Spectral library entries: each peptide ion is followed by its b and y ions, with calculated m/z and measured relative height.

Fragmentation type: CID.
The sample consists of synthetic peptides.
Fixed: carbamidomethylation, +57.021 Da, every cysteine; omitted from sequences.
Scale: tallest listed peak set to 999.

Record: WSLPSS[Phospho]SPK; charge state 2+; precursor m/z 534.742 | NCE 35
* pico 682.28 intens. 999 <y6>
* pico 795.36 intens. 420 <y7>
* pico 274.12 intens. 200 <b2>
* pico 341.64 intens. 180 <y6^2>
* pico 441.70 intens. 140 <y8^2>
* pico 398.19 intens. 130 <y7^2>
* pico 387.20 intens. 100 <b3>
* pico 585.23 intens. 90 <y5>
* pico 882.40 intens. 90 <y8>
* pico 244.17 intens. 60 <y2>
* pico 331.20 intens. 60 <y3>
* pico 498.20 intens. 40 <y4>
* pico 484.26 intens. 20 <b4>
* pico 922.37 intens. 20 <b8>

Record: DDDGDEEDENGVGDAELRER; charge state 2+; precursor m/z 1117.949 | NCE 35
* pico 945.47 intens. 999 <y8>
* pico 1002.92 intens. 539 <y18^2>
* pico 859.38 intens. 529 <y15^2>
* pico 1060.44 intens. 490 <y19^2>
* pico 672.83 intens. 380 <y12^2>
* pico 773.43 intens. 340 <y6>
* pico 1101.56 intens. 90 <y10>
* pico 730.34 intens. 80 <y13^2>
* pico 573.35 intens. 70 <y4>
* pico 608.31 intens. 60 <y11^2>
* pico 794.86 intens. 50 <y14^2>
* pico 1344.65 intens. 50 <y12>
* pico 1462.47 intens. 40 <b14>
* pico 891.25 intens. 30 <b8>
* pico 1215.61 intens. 30 <y11>
* pico 776.22 intens. 20 <b7>
* pico 916.90 intens. 20 <y16^2>
* pico 1020.29 intens. 20 <b9>
* pico 1290.42 intens. 20 <b12>
* pico 551.29 intens. 10 <y10^2>
* pico 1044.54 intens. 10 <y9>
* pico 1134.33 intens. 10 <b10>

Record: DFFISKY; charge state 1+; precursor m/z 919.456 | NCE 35
* pico 410.17 intens. 999 <b3>
* pico 610.29 intens. 559 <b5>
* pico 523.26 intens. 420 <b4>
* pico 804.43 intens. 380 <y6>
* pico 397.21 intens. 280 <y3>
* pico 738.38 intens. 270 <b6>
* pico 657.36 intens. 160 <y5>
* pico 510.29 intens. 140 <y4>
* pico 310.18 intens. 130 <y2>
* pico 263.10 intens. 110 <b2>

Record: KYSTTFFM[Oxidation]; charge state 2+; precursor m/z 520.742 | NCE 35
* pico 313.12 intens. 999 <y2>
* pico 875.43 intens. 975 <b7>
* pico 728.36 intens. 865 <b6>
* pico 460.19 intens. 463 <y3>
* pico 166.05 intens. 341 <y1>
* pico 581.29 intens. 329 <b5>
* pico 480.25 intens. 305 <b4>
* pico 561.24 intens. 280 <y4>
* pico 749.32 intens. 183 <y6>
* pico 379.20 intens. 171 <b3>
* pico 662.29 intens. 171 <y5>
* pico 292.17 intens. 146 <b2>
* pico 912.38 intens. 24 <y7>
* pico 240.63 intens. 12 <b4^2>

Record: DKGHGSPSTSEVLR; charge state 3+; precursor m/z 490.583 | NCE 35
* pico 444.74 intens. 999 <y8^2>
* pico 603.35 intens. 549 <y5>
* pico 582.26 intens. 375 <b6>
* pico 516.31 intens. 350 <y4>
* pico 387.27 intens. 300 <y3>
* pico 434.20 intens. 300 <b9^2>
* pico 704.39 intens. 250 <y6>
* pico 383.68 intens. 150 <b8^2>
* pico 438.21 intens. 125 <b4>
* pico 288.20 intens. 100 <y2>
* pico 291.64 intens. 100 <b6^2>
* pico 477.72 intens. 100 <b10^2>
* pico 542.24 intens. 100 <b11^2>
* pico 791.43 intens. 100 <y7>
* pico 888.48 intens. 100 <y8>
* pico 340.16 intens. 75 <b7^2>
* pico 352.70 intens. 75 <y6^2>
* pico 175.12 intens. 50 <y1>
* pico 302.18 intens. 50 <y5^2>
* pico 591.77 intens. 50 <b12^2>
* pico 613.81 intens. 50 <y12^2>
* pico 648.31 intens. 50 <b13^2>
* pico 766.35 intens. 50 <b8>
* pico 585.30 intens. 25 <y11^2>
* pico 867.40 intens. 25 <b9>

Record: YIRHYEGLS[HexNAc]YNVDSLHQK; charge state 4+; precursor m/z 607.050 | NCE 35
* pico 727.37 intens. 999 <y6>
* pico 552.28 intens. 579 <y9^2>
* pico 431.71 intens. 420 <b6^2>
* pico 743.35 intens. 420 <b10^2>
* pico 516.77 intens. 360 <b8^2>
* pico 800.38 intens. 330 <b11^2>
* pico 826.44 intens. 330 <y7>
* pico 717.68 intens. 270 <b16^3>
* pico 566.94 intens. 250 <b12^3>
* pico 570.31 intens. 230 <b4>
* pico 412.23 intens. 210 <y3>
* pico 907.42 intens. 190 <b13^2>
* pico 525.31 intens. 180 <y4>
* pico 940.48 intens. 180 <y8>
* pico 275.17 intens. 170 <y2>
* pico 306.68 intens. 170 <y5^2>
* pico 612.35 intens. 170 <y5>
* pico 460.22 intens. 160 <b7^2>
* pico 204.79 intens. 150 <y5^3>
* pico 533.92 intens. 140 <b11^3>
* pico 782.39 intens. 120 <y12^2>
* pico 849.91 intens. 120 <b12^2>
* pico 413.72 intens. 110 <y7^2>
* pico 564.94 intens. 100 <y13^3>
* pico 697.33 intens. 100 <y10^2>
* pico 1103.55 intens. 100 <y9>
* pico 364.19 intens. 90 <y6^2>
* pico 367.19 intens. 80 <b5^2>
* pico 433.26 intens. 80 <b3>
* pico 470.75 intens. 80 <y8^2>
* pico 502.92 intens. 80 <y11^3>
* pico 733.38 intens. 80 <b5>
* pico 760.36 intens. 80 <b17^3>
* pico 862.42 intens. 80 <b6>
* pico 634.30 intens. 70 <b14^3>
* pico 754.71 intens. 70 <y17^3>
* pico 846.91 intens. 70 <y13^2>
* pico 1032.53 intens. 70 <b8>
* pico 521.93 intens. 60 <y12^3>
* pico 441.55 intens. 50 <b9^3>
* pico 465.22 intens. 50 <y10^3>
* pico 619.30 intens. 50 <y14^3>
* pico 671.99 intens. 50 <b15^3>
* pico 243.13 intens. 40 <y6^3>
* pico 285.66 intens. 40 <b4^2>
* pico 919.44 intens. 40 <b7>
* pico 245.13 intens. 30 <b5^3>
* pico 277.15 intens. 30 <b2>
* pico 368.52 intens. 30 <y9^3>
* pico 928.44 intens. 30 <y14^2>
* pico 206.62 intens. 20 <y3^2>
* pico 263.16 intens. 20 <y4^2>
* pico 276.15 intens. 20 <y7^3>
* pico 288.15 intens. 20 <b6^3>
* pico 307.15 intens. 20 <b7^3>
* pico 314.17 intens. 20 <y8^3>
* pico 344.85 intens. 20 <b8^3>
* pico 495.91 intens. 20 <b10^3>
* pico 661.82 intens. 20 <b9^2>
* pico 950.94 intens. 10 <b14^2>

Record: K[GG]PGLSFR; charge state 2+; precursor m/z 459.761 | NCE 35
* pico 579.32 intens. 999 <y5>
* pico 676.38 intens. 929 <y6>
* pico 409.22 intens. 450 <y3>
* pico 340.20 intens. 410 <b2>
* pico 510.30 intens. 250 <b4>
* pico 322.19 intens. 110 <y2>
* pico 522.30 intens. 110 <y4>
* pico 175.12 intens. 90 <y1>
* pico 397.22 intens. 90 <b3>
* pico 744.40 intens. 80 <b6>
* pico 338.69 intens. 70 <y6^2>
* pico 597.34 intens. 40 <b5>
* pico 261.66 intens. 20 <y4^2>

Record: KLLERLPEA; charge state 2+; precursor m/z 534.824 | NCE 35
* pico 827.46 intens. 999 <y7>
* pico 940.55 intens. 659 <y8>
* pico 490.30 intens. 539 <b8^2>
* pico 714.38 intens. 280 <y6>
* pico 753.50 intens. 230 <b6>
* pico 316.15 intens. 200 <y3>
* pico 585.34 intens. 150 <y5>
* pico 425.78 intens. 90 <b7^2>
* pico 242.19 intens. 70 <b2>
* pico 640.41 intens. 60 <b5>
* pico 355.27 intens. 50 <b3>
* pico 429.23 intens. 50 <y4>
* pico 484.31 intens. 30 <b4>
* pico 470.78 intens. 10 <y8^2>

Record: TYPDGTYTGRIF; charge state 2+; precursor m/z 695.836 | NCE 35
* pico 563.78 intens. 999 <y10^2>
* pico 1126.55 intens. 110 <y10>
* pico 593.34 intens. 30 <y5>
* pico 613.30 intens. 30 <b11^2>
* pico 756.40 intens. 30 <y6>
* pico 914.47 intens. 30 <y8>
* pico 265.12 intens. 20 <b2>
* pico 492.29 intens. 20 <y4>
* pico 635.27 intens. 10 <b6>

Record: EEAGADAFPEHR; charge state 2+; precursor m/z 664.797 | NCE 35
* pico 538.27 intens. 999 <y4>
* pico 535.75 intens. 460 <y10^2>
* pico 756.38 intens. 380 <y6>
* pico 685.34 intens. 340 <y5>
* pico 871.41 intens. 310 <y7>
* pico 791.32 intens. 210 <b8>
* pico 312.18 intens. 180 <y2>
* pico 999.46 intens. 120 <y9>
* pico 500.24 intens. 110 <y9^2>
* pico 600.28 intens. 110 <y11^2>
* pico 573.22 intens. 90 <b6>
* pico 644.25 intens. 90 <b7>
* pico 1070.50 intens. 80 <y10>
* pico 942.44 intens. 60 <y8>
* pico 441.22 intens. 40 <y3>
* pico 1017.42 intens. 40 <b10>
* pico 1154.47 intens. 40 <b11>
* pico 259.09 intens. 30 <b2>
* pico 330.13 intens. 30 <b3>
* pico 458.19 intens. 30 <b5>
* pico 436.21 intens. 20 <y7^2>
* pico 471.73 intens. 20 <y8^2>
* pico 378.69 intens. 10 <y6^2>
* pico 387.15 intens. 10 <b4>